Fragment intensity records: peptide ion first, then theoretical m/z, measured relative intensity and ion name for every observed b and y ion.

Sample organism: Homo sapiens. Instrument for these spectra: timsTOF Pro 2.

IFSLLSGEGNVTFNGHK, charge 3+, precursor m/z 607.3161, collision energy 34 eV
261.160 742 b2
284.172 669 y2
341.193 513 y3
348.192 403 b3
458.735 660 y8(2+)
487.246 861 y9(2+)
551.767 706 y10(2+)
574.360 92 b5
602.305 678 y5
623.794 623 y12(2+)
680.336 669 y13(2+)
703.352 495 y6
736.878 522 y14(2+)
802.421 852 y7
847.456 358 b8
916.464 632 y8
973.485 394 y9
1102.528 82 y10
1159.549 504 y11
1246.581 999 y12
1359.665 412 y13

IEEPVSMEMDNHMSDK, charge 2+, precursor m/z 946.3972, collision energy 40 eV
349.172 797 y3
372.177 999 b3
469.229 262 b4
480.212 904 y4
568.298 844 b5
731.314 452 y6
915.413 654 b8
977.382 440 y8
1106.424 595 y9
1161.480 642 b10
1324.497 357 y11
1520.618 583 y13

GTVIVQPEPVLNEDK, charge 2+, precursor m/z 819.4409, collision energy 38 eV
258.145 446 b3
371.229 509 b4
470.297 478 b5
505.225 239 y4
598.356 999 b6
618.309 232 y5
814.430 478 y7
943.473 333 y8
1020.572 302 b10
1040.526 528 y9
1133.656 251 b11
1168.584 270 y10
1267.653 547 y11

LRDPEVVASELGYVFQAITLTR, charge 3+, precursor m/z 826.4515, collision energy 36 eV
276.167 379 y2
385.219 281 b3
389.251 609 y3
405.229 57 b7(2+)
440.748 459 b8(2+)
475.277 390 y8(2+)
484.264 241 b9(2+)
490.298 436 y4
524.811 557 y9(2+)
548.785 999 b10(2+)
603.382 660 y5
605.327 695 b11(2+)
611.315 293 b5
633.838 425 b12(2+)
634.854 247 y11(2+)
674.420 247 y6
691.396 471 y12(2+)
710.383 591 b6
715.370 660 b13(2+)
764.904 241 b14(2+)
802.478 385 y7
809.452 528 b7
880.489 368 b8
902.467 287 b16(2+)
934.020 436 y17(2+)
937.986 471 b17(2+)
949.547 534 y8
967.521 454 b9
1048.615 281 y9
1096.563 333 b10
1101.594 281 b20(2+)
1182.632 230 y21(2+)
1209.647 293 b11
1211.678 270 y10
1266.669 212 b12
1268.700 379 y11
1381.784 52 y12
1429.732 144 b13
1510.826 212 y13
1528.801 356 b14

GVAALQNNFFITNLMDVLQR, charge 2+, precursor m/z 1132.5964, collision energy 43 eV
299.171 980 b4
630.357 922 y5
654.357 960 b7
761.397 442 y6
768.400 500 b8
915.468 692 b9
1062.537 999 b10
1089.572 749 y9
1175.621 922 b11
1349.725 230 y11
1503.795 442 b14

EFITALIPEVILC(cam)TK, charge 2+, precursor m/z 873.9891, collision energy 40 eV
521.275 999 y4
562.287 867 b5
675.371 132 b6
788.455 485 b7
959.523 808 y8
1072.607 441 y9
1185.691 147 y10
1256.728 309 y11

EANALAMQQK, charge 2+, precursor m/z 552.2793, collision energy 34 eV
201.087 207 b2
315.130 519 b3
386.167 333 b4
499.251 551 b5
534.270 742 y4
718.392 835 y6
789.429 999 y7
903.472 840 y8

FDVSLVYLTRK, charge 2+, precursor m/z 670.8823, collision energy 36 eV
517.346 538 y4
661.356 509 b6
680.409 788 y5
824.419 999 b7
979.594 471 y8
1194.652 615 b10

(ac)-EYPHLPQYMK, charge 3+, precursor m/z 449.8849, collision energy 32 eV
458.739 595 y7(2+)
507.266 470 y8(2+)
666.328 338 y5
779.372 661 b6
779.412 999 y6
916.471 88 y7

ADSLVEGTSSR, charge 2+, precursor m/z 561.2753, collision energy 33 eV
274.103 554 b3
507.252 597 y5
636.295 560 y6
735.363 999 y7
848.447 207 y8
935.479 128 y9
1050.506 402 y10

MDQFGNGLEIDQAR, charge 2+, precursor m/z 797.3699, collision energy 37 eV
246.156 322 y2
247.075 429 b2
374.215 330 y3
375.133 999 b3
489.242 520 y4
522.202 759 b4
579.223 83 b5
602.326 793 y5
731.368 355 y6
844.452 520 y7
863.372 479 b8
901.474 603 y8
992.414 165 b9
1015.517 388 y9
1072.538 462 y10
1219.607 528 y11
1220.525 462 b11

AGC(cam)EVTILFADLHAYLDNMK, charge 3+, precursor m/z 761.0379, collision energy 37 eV
278.153 519 y2
289.096 225 b3
418.139 411 b4
496.237 578 y8(2+)
517.208 274 b5
552.779 999 y9(2+)
618.255 529 b6
645.811 676 y11(2+)
714.353 911 b13(2+)
719.345 862 y12(2+)
731.339 500 b7
775.887 598 y13(2+)
783.371 470 y6
832.429 627 y14(2+)
882.953 500 y15(2+)
932.487 911 y16(2+)
991.467 607 y8
1104.551 225 y9
1219.578 382 y10
1290.615 108 y11
1663.851 441 y14

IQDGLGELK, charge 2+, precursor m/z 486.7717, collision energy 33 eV
260.197 291 y2
357.177 311 b3
389.239 412 y3
446.261 999 y4
559.345 485 y5
584.304 210 b6
616.366 166 y6
713.346 279 b7
731.393 809 y7
826.430 186 b8
859.452 676 y8